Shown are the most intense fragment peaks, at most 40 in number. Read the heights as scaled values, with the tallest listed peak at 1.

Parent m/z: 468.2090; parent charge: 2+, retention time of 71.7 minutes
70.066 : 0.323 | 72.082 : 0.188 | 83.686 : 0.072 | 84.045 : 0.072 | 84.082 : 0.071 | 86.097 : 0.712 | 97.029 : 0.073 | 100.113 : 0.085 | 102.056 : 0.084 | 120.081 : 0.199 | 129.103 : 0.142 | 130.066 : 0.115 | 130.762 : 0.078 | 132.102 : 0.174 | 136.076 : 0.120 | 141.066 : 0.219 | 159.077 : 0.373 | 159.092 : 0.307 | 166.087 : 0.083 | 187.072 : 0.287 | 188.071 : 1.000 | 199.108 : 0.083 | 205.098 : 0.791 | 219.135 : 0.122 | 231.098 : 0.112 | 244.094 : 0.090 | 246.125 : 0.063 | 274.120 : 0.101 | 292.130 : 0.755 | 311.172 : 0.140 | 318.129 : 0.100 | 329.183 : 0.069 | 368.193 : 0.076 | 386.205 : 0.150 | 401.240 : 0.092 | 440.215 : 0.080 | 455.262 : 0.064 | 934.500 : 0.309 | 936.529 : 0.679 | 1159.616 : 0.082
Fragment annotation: 205.098 is y1, 292.130 is y2, 187.072 is b2, 244.094 is b3, 274.120 is y2-H2O, 159.077 is a2, 318.129 is int TES, 329.183 is int GGLT, 84.045 is imm. E-H2O, 86.097 is imm. L/I, 102.056 is imm. E, 159.092 is imm. W
Peptide call: GEGGLTESW, confident
Precursor mass error: +0.2 ppm
Explained intensity: 43%
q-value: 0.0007
Species: Homo sapiens
Order taken from the database: G1-E2, G4-E7

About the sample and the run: The sample was obtained from Homo sapiens. Sample conditions: material: xenograft tumor from NSG mouse; clinical group: acute myeloid leukemia; extract: MHC class I peptides. These are peptides measured without any protease digest. Note that the instrument was Q Exactive HF.